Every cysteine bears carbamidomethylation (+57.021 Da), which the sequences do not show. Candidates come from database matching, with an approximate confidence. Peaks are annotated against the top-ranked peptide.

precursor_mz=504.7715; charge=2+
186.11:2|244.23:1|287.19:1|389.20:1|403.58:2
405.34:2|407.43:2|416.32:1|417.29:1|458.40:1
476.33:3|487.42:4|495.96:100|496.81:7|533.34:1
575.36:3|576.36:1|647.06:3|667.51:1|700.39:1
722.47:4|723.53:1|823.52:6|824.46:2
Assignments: y(4) (476.33), y(5) +V (575.36), y(6) +F (722.47), y(7) +T (823.52), b(3) +ANT (287.19), b(5) +FV (533.34), p-H2O++ (495.96), y(5) isotope (576.36), y(6) isotope (723.53), y(7) isotope (824.46)
Proposed peptide: ANTFVSELK (0.99)
Backbone bonds with an ion: 4 of 8 | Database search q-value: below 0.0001 | Precursor neutral mass: 1007.528 Da | Residues the ladder does not order: A1-N2, S6-K9

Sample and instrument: The sample derives from Magallana gigas. Experimental condition: material: gill mitochondria; extract: phosphoprotein-enriched mitochondrial proteins. Digested with trypsin. Fragment m/z values are accurate only to about 0.5.